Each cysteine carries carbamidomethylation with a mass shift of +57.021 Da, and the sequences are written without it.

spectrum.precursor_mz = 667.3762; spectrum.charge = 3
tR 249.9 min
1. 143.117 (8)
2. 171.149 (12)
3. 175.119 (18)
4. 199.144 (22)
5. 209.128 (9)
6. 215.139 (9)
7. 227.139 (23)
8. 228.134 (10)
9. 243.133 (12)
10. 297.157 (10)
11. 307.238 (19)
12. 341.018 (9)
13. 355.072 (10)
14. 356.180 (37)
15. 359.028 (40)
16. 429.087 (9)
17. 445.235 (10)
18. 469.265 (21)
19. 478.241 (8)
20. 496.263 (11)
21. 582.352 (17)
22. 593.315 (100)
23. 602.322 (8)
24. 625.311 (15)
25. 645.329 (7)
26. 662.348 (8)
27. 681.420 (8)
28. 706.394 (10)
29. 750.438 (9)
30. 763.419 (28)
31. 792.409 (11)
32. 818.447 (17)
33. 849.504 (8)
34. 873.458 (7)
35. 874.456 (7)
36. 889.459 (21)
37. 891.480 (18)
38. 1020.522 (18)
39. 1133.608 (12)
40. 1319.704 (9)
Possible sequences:
1. [Acetyl]-LAELLVSVLEQGLPPSHR (prob. 0.99)
Modified residues: acetylation on the N-terminus
Calculated mass: 1999.1102 Da
Precursor error: -1.7 ppm
Species: Homo sapiens
Measured neutral mass: 1999.107 Da
Order not fixed by the main ion series: L1-A2, S7-V8, P15-H17
Explained peaks:
  175.119 y1
  199.144 a2
  209.128 b2-18
  215.139 EL-28 internal
  227.139 b2
  243.133 EL internal
  297.157 y5^2+
  356.180 b3
  469.265 b4
  496.263 y4
  582.352 b5
  593.315 y5
  681.420 b6
  706.394 y6
  750.438 b7-18
  763.419 y7
  849.504 b8-18
  874.456 y8-17
  891.480 y8
  1020.522 y9
  1133.608 y10
  1319.704 y12

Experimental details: Sample species: Homo sapiens. Sample details: strain: OVISE; material: cultured cells; genotype: ARID1A mutant with tet-inducible wild-type ARID1A; treatment: doxycycline (ARID1A induction); dose: 1 µg/ml; time: 96 h; medium: RPMI 1640 with 10% fetal calf serum. Digest: trypsin. The experiment used HCD for fragmentation.